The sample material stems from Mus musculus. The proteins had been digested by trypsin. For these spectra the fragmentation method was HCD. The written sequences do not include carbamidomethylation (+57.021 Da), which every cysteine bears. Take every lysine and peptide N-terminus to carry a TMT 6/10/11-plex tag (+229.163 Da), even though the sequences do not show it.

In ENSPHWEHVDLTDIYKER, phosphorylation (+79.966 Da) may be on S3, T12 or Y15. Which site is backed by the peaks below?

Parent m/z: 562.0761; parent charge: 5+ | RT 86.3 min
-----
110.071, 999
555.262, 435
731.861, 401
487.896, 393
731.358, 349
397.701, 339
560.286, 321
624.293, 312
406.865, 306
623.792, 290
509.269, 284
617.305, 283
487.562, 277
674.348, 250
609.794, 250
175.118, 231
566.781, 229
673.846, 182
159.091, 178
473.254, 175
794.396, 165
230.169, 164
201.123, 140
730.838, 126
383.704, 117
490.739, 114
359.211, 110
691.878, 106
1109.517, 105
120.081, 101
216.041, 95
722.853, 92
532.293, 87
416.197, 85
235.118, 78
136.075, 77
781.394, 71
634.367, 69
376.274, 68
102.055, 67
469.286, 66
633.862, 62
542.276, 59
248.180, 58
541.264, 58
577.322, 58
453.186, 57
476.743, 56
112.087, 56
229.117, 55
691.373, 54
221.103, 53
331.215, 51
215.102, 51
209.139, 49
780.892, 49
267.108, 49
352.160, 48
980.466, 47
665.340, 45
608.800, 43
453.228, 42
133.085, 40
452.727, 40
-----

It sits on Y15: ENSPHWEHVDLTDIY[Phospho]KER. Supporting ion data: y4++ at 452.727, y5++ at 509.269 and y6++ at 566.781. Fit: Y15, not T12. With the modification on Y15 there is a fit to b5++ at 397.701, b7++ at 555.262 and y9++ at 731.358; with it on S3 there is not.

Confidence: secure, 99%
Assignments:
175.12  y1 +R
331.22  y3++ +KE
452.73  y4++ +Y[Phospho]
509.27  y5++ +I
566.78  y6++ +D
617.31  y7++ +T
673.85  y8++ +L
731.36  y9++ +D
780.89  y10++ +V
359.21  b1 +E
473.25  b2 +N
560.29  b3 +S
794.40  b5 +PH
397.70  b5++
980.47  b6 +W
490.74  b6++
1109.52  b7 +E
555.26  b7++
623.79  b8++ +H
416.20  b8+++
730.84  b10++ +VD
487.56  b10+++
665.34  y8-NH3++
722.85  y9-NH3++
542.28  b3-H2O
532.29  a3
201.12  int(DL-CO)
215.10  int(VD)
229.12  int(DL)
235.12  int(PH)
267.11  int(EH)
352.16  int(HVD)
453.19  int(HWE)
102.06  Imm-E
110.07  Imm-H
112.09  Imm-R-NH3
136.08  Imm-Y
159.09  Imm-W
216.04  Imm-Y(ph)
230.17  tag ion
453.23  y4++ iso1
487.90  b10+++ iso1
624.29  b8++ iso1
674.35  y8++ iso1
731.86  y9++ iso1
781.39  y10++ iso1